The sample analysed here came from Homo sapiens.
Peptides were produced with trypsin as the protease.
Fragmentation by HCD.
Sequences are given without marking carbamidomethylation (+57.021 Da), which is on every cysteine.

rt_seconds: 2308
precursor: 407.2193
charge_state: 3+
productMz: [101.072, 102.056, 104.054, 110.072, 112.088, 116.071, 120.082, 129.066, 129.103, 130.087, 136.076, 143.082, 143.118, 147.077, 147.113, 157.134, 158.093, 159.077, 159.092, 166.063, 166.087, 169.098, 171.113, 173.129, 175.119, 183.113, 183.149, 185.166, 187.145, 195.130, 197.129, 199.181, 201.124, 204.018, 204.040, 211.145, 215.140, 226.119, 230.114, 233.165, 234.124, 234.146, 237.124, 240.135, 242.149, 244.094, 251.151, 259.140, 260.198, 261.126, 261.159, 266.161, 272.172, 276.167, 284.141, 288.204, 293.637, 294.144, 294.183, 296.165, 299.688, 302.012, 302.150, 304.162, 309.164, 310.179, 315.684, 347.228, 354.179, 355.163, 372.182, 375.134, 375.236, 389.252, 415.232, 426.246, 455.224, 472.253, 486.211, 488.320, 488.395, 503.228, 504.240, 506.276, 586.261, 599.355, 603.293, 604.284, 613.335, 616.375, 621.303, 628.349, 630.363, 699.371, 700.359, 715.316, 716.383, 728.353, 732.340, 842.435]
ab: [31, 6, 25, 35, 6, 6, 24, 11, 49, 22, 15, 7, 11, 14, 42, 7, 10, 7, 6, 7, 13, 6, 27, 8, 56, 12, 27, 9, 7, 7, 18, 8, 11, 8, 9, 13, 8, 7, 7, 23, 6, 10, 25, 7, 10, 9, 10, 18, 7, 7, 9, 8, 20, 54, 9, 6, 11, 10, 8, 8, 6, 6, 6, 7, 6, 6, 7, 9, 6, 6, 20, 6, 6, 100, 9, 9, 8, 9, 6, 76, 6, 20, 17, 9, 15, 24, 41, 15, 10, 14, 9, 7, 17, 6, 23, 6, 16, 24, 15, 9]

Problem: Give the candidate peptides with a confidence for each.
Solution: KNEMTQVITR (high)

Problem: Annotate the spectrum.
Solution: 389.252 (y3); 488.320 (y4); 175.119 (y1); 276.167 (y2); 101.072 (immonium Q); 104.054 (immonium M); 599.355 (y5-NH3); 372.182 (b3); 503.228 (b4); 259.140 (y2-NH3); 732.340 (b6); 604.284 (b5); 586.261 (b5-H2O); 616.375 (y5); 293.637 (b5-H2O^2+); 158.093 (y1-NH3); 226.119 (b2-NH3); 195.130 (y3^2+); 102.056 (immonium E); 112.088 (immonium R-NH3); 355.163 (b3-NH3); 715.316 (b6-NH3); 354.179 (b3-H2O); 375.134 (internal-NEM); 299.688 (y5-H2O^2+)

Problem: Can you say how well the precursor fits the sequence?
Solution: With a calculated m/z of 407.2203, the error comes to -2.4 ppm.

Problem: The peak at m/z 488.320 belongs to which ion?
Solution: Ion: y4. m/z: 488.320. Corresponds to the last 4 residues (VITR), charge 1+.